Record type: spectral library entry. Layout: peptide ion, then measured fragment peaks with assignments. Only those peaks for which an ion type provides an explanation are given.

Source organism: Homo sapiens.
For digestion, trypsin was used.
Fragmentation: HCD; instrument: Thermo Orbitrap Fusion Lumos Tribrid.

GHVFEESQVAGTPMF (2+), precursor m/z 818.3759
201.105 (100) int PM-CO
394.180 (85) y3
229.100 (67) int PM
294.156 (47) b3
195.087 (43) b2
297.126 (37) y2
914.404 (35) b8
699.313 (31) b6
120.080 (28) Imm-F
896.391 (23) b8-H2O
570.270 (22) b5
1013.468 (22) b9
768.333 (20) b7-H2O
786.348 (19) b7
104.053 (12) Imm-M
167.093 (11) a2
216.098 (9) int SQ
166.086 (8) y1
110.071 (8) Imm-H
Assignment confidence: near certain, 99%

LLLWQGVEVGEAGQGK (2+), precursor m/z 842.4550
227.175 (100) b2
199.180 (88) a2
646.314 (76) y7
1030.518 (66) y11
460.252 (63) y5
159.092 (52) Imm-W
874.430 (44) y9
389.214 (42) y4
745.379 (31) y8
300.170 (27) int LW
129.101 (23) y1-H2O
315.144 (20) int WQ
1141.551 (18) y12-NH3
973.489 (16) y10
101.071 (11) Imm-Q
Assignment confidence: near certain, 99%

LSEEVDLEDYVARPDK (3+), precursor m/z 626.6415
136.076 (100) Imm-Y
963.485 (53) y8
201.123 (49) b2
848.463 (45) y7
1092.533 (41) y9
173.128 (37) a2
586.332 (35) y5
685.401 (31) y6
346.125 (31) int SEE
1320.639 (28) y11
183.113 (27) b2-H2O
147.113 (23) y1
1205.617 (21) y10
129.102 (18) y1-H2O
130.086 (13) y1-NH3
358.161 (13) int EEV
661.329 (13) y11++ 13C
515.295 (12) y4
660.824 (11) y11++
710.357 (10) y12++
473.190 (10) int EEVD
359.197 (9) y3
Assignment confidence: near certain, 99%

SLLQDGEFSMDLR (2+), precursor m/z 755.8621
288.202 (100) y2
173.128 (85) a2
954.430 (54) y8
1069.456 (50) y9
201.123 (49) b2
768.367 (37) y6
621.301 (26) y5
175.118 (20) y1
1197.513 (17) y10
242.149 (14) int LQ
1180.488 (13) y10-NH3
244.092 (9) int QD
314.207 (8) b3
357.177 (8) int LQD
187.071 (7) int GE
897.410 (7) y7
403.230 (7) y3
534.269 (7) y4
590.258 (7) y10-H2O++
120.080 (5) Imm-F
101.071 (5) Imm-Q
271.176 (5) y2-NH3
1310.592 (5) y11
1179.503 (5) y10-H2O
386.203 (4) y3-NH3
936.425 (3) y8-H2O
334.105 (3) int SMD
302.098 (3) int DGE
1051.452 (3) y9-H2O
296.196 (3) b3-H2O
604.275 (2) y5-NH3
481.173 (2) int FSMD
284.087 (2) int DGE-H2O
102.055 (2) Imm-E
235.106 (2) int FS
158.092 (2) y1-NH3
937.407 (2) y8-NH3
517.242 (2) y4-NH3
430.154 (2) int QDGE
1052.433 (2) y9-NH3
751.343 (2) y6-NH3
216.097 (2) int QD-CO
270.193 (2) y2-H2O
Assignment confidence: near certain, 99%

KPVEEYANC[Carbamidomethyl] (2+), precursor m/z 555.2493
179.048 (100) y1
133.043 (67) Imm-C(cam)
136.076 (43) Imm-Y
276.065 (38) y2-NH3
746.370 (34) b6
583.308 (30) b5
293.091 (22) y2
817.408 (21) b7
455.213 (20) int PVEE
307.213 (19) b3-H2O
84.081 (18) Imm-K-NH3
325.223 (18) b3
326.171 (16) int PVE
169.133 (13) int PV-CO
226.155 (12) b2
87.055 (10) Imm-N
454.266 (10) b4
197.128 (9) int PV
347.102 (9) y3-NH3
186.087 (9) int AN
436.255 (9) b4-H2O
728.360 (8) b6-H2O
618.277 (7) int PVEEY
565.297 (7) b5-H2O
718.374 (6) a6
259.092 (6) int EE
404.145 (6) int EEY-H2O
931.450 (5) b8
235.107 (5) int YA
799.397 (5) b7-H2O
422.156 (5) int EEY
789.412 (4) a7
914.428 (4) b8-NH3
207.113 (4) int YA-CO
358.160 (4) int VEE
689.317 (4) int PVEEYA
229.118 (3) int VE
275.080 (3) y2-H2O
102.055 (3) Imm-E
Assignment confidence: near certain, 99%

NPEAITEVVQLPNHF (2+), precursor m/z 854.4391
514.241 (100) y4
212.103 (53) b2
412.183 (48) b4
324.119 (46) b3-NH3
303.145 (44) y2
341.145 (41) b3
395.157 (38) b4-NH3
195.076 (31) b2-NH3
627.325 (31) y5
298.139 (28) int PEA
497.216 (27) y4-NH3
349.161 (23) int PNH
110.071 (18) Imm-H
1183.609 (18) y10
227.102 (16) int PE
738.356 (16) y6-NH3
496.227 (15) y4-H2O
323.135 (13) b3-H2O
417.188 (11) y3
411.221 (11) int PEAI
508.241 (11) b5-NH3
330.167 (11) int TEV
525.268 (11) b5
228.134 (11) int VQ
1082.564 (10) y9
394.172 (10) b4-H2O
184.108 (10) a2
199.108 (9) int PE-CO
755.379 (9) y6
608.303 (9) b6-H2O
610.293 (6) y5-NH3
1296.703 (6) y11
120.081 (6) Imm-F
231.097 (6) int TE
Assignment confidence: near certain, 99%